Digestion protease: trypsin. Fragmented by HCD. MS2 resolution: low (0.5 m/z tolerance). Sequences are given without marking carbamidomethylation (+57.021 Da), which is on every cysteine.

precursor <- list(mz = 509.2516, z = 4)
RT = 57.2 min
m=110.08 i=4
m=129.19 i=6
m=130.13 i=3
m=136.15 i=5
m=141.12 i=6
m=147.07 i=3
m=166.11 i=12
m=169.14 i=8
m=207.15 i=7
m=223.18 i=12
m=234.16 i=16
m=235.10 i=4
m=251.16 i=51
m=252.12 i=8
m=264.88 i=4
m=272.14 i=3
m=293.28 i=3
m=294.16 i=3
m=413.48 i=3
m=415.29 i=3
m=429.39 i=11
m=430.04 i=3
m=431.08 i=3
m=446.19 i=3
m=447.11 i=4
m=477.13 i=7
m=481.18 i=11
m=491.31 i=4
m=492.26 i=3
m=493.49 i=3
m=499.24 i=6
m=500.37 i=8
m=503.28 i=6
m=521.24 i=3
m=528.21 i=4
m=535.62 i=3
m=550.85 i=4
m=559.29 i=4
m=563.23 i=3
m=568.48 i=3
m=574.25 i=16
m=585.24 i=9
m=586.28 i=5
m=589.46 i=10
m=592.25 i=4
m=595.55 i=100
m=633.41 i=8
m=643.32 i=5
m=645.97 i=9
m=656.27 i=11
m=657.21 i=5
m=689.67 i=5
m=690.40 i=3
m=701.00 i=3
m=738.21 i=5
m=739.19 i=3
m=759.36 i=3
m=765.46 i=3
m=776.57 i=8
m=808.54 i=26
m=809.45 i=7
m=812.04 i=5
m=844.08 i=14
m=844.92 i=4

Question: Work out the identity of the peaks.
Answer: y1 +K = 147.07; y3 +HM[+15.9949] = 431.08; y4 +P = 528.21; y5 +G = 585.24; y6 +A = 656.27; y11^2 = 643.32; y11^3 = 429.39; y15^2 = 808.54; y16^2 +A = 844.08; y17^3 +P = 595.55; b2 +LH = 251.16; b6 = 563.23; y17-H2O^3 = 589.46; a2 = 223.18; immonium H = 110.08; y6 13C = 657.21

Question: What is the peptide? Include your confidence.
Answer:
* LHPASGADSKDWLAGPHM[+15.9949]K | secure

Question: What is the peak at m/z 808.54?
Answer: The annotation at m/z 808.54 is y15^2, which stands for the last 15 residues (SGADSKDWLAGPHMK), charge 2+.